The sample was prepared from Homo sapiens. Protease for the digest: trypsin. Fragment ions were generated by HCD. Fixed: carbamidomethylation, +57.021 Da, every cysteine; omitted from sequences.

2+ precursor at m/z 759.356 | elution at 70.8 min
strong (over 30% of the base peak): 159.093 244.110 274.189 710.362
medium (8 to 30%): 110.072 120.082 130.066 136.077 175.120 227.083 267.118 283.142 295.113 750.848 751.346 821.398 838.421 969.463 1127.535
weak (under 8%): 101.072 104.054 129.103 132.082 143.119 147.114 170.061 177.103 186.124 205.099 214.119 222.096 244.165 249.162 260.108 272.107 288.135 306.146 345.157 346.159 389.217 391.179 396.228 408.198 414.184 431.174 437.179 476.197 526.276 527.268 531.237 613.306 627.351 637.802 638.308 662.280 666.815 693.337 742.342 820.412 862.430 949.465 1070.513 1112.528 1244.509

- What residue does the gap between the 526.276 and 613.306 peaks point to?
  Gap 87.030: serine (S), residue mass 87.032.

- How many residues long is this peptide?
  It has 13 residues.

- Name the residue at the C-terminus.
  Arginine (R).

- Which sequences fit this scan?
  WGFGTMQPSHDVR, probability 0.99

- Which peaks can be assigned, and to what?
  m/z 175.12: y1
m/z 274.19: y2
m/z 389.22: y3
m/z 526.28: y4
m/z 613.31: y5
m/z 710.36: y6
m/z 838.42: y7
m/z 969.46: y8
m/z 1070.51: y9
m/z 1127.54: y10
m/z 637.80: y11^2
m/z 244.11: b2
m/z 391.18: b3
m/z 693.34: y6-NH3
m/z 820.41: y7-H2O
m/z 821.40: y7-NH3
m/z 531.24: b5-H2O
m/z 662.28: b6-H2O
m/z 750.85: prec-NH3^2
m/z 177.10: int GF-CO
m/z 205.10: int GF
m/z 260.11: int MQ
m/z 288.14: int FGT-H2O
m/z 306.15: int FGT
m/z 437.18: int PSHD
m/z 101.07: Imm-Q
m/z 104.05: Imm-M
m/z 110.07: Imm-H
m/z 120.08: Imm-F
m/z 159.09: Imm-W
m/z 638.31: y11^2+i
m/z 751.35: prec-NH3^2+i